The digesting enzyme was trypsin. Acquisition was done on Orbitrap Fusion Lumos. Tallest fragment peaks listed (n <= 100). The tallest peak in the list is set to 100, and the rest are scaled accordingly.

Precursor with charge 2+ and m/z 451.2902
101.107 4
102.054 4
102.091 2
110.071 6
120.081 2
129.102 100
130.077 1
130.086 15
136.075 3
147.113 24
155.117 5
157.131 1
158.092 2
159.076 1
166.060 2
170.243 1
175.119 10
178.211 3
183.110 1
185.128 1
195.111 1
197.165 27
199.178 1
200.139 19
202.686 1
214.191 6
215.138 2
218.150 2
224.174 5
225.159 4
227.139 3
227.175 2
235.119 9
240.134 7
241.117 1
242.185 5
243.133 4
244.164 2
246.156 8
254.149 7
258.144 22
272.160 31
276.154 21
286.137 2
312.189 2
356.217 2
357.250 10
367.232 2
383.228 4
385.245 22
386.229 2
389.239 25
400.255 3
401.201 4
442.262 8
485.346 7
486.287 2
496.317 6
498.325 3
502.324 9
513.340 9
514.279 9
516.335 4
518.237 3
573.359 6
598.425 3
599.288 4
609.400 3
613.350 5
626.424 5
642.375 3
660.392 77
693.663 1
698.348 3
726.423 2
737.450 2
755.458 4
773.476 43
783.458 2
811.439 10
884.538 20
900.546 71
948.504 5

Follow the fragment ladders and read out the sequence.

The precursor has m/z 451.2902 and charge 2+, which gives a neutral mass of 900.566 Da.

The y series is read from the C-terminus and starts from water plus a proton (19.018):
y1 147.113: +128.095 = K
y2 276.154: +129.041 = E
y3 389.239: +113.085 = L/I
y4 502.324: +113.085 = L/I
y5 573.359: +71.035 = A
y6 660.392: +87.033 = S
y7 773.476: +113.084 = L/I
Last y -> MH+ (whole peptide): 128.10 = K

The b series is read from the N-terminus and starts from a proton (1.007):
b2 242.185: +241.178 = a gap, perhaps K + L/I
b4 400.255: +158.070 = a gap, perhaps A + S, or G + T
b5 513.340: +113.085 = L/I
b6 626.424: +113.084 = L/I
b7 755.458: +129.034 = E
MH+ minus water minus the last b ion: 128.10 = K

For the matched peptide, KISAIIEK, the calculated mass is 900.564 Da. Telling L from I takes more than these masses.

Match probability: 99%
Peak annotations: y1 (147.113), y2 (276.154), y3 (389.239), y4 (502.324), y5 (573.359), y6 (660.392), y7 (773.476), b2 (242.185), b4 (400.255), b5 (513.340), b6 (626.424), b7 (755.458), y1-H2O (129.102), y1-NH3 (130.086), y2-H2O (258.144), y6-H2O (642.375), b2-H2O (224.174), b2-NH3 (225.159), b3-NH3 (312.189), b4-NH3 (383.228), b5-NH3 (496.317), b6-NH3 (609.400), b7-H2O (737.450), a1 (101.107), a2 (214.191), a5 (485.346), a6 (598.425), int. ISA-H2O (254.149), int. ISA (272.160), int. IIE (356.217), int. ISAI (385.245), immonium E (102.054)